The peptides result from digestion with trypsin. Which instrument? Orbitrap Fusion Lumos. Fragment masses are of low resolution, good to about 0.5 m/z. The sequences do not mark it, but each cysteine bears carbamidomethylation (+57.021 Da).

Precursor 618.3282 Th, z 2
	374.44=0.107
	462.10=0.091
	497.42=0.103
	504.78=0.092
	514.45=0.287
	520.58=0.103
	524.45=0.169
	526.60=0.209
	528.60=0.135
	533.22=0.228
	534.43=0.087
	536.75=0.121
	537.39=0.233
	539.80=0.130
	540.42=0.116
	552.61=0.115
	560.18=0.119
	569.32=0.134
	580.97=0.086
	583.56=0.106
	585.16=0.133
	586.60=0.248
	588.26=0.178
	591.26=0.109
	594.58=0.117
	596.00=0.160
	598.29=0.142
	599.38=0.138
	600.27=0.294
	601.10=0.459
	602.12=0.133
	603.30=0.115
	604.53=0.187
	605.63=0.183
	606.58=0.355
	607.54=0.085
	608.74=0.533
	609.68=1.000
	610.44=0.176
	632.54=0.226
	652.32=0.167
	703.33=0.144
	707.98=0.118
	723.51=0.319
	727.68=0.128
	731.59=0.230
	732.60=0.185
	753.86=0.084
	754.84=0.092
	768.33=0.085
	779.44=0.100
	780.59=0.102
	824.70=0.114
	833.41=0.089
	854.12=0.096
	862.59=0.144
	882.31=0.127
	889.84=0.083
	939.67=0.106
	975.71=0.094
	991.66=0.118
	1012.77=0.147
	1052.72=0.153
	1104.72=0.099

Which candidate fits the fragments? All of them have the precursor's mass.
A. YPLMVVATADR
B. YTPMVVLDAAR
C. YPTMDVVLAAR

Answer: A
Matching the b and y ions to the spectrum gives 11 for A, 1 for B and 2 for C.

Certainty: secure
Peaks accounted for: {"precursor-H2O^2": 609.68, "y7": 731.59, "y5": 533.22, "y6": 632.54, "b5": 604.53, "y8": 862.59, "b3": 374.44, "y9": 975.71}